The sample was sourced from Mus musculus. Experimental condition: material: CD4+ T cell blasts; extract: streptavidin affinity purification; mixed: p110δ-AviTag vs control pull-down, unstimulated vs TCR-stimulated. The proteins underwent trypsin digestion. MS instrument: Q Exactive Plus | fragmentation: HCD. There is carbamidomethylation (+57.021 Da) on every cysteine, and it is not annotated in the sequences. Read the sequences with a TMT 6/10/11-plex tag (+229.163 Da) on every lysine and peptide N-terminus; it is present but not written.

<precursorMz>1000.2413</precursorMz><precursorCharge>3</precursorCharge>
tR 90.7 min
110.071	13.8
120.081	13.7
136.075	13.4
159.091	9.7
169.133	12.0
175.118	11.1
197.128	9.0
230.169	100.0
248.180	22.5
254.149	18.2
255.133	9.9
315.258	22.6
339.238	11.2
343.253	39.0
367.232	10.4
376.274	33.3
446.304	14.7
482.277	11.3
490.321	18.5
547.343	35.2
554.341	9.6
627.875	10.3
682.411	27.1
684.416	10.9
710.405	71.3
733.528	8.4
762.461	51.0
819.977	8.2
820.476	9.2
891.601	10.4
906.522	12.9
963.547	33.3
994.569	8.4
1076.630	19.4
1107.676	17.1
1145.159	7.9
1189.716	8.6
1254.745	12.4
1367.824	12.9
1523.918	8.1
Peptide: IFGYPVGIIGNN[Deamidated]GVLFSESAKK, 98%
Mods: deamidation on N12 | Formula: C132[13C]12H227N28[15N]3O37 | Monoisotopic mass: 2997.7148 Da | Intensity explained: 89% | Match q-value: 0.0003 | Observed mass: 2997.702 Da | Residues the ladder does not order: P5-V6, G10-N11, G13-V14, S17-E18, S19-A20
Peak labels:
230.169: cleaved tag
710.405: b4
762.461: y10++
343.253: b1
547.343: b3
963.547: b7
376.274: y1
682.411: a4
315.258: a1
1076.630: b8
490.321: b2
254.149: internal PVG
1107.676: y6
446.304: y4++
120.081: Imm-F
136.075: Imm-Y
1367.824: y8
906.522: b6
1254.745: y7
169.133: internal PV-CO
684.416: y8++
891.601: y4
367.232: internal PVGI
627.875: y7++
554.341: y6++
820.476: y11++ M+1
197.128: internal PV
1189.716: b9
994.569: parent-NH3+++
733.528: y2
819.977: y11++
1523.918: y10
1145.159: y18++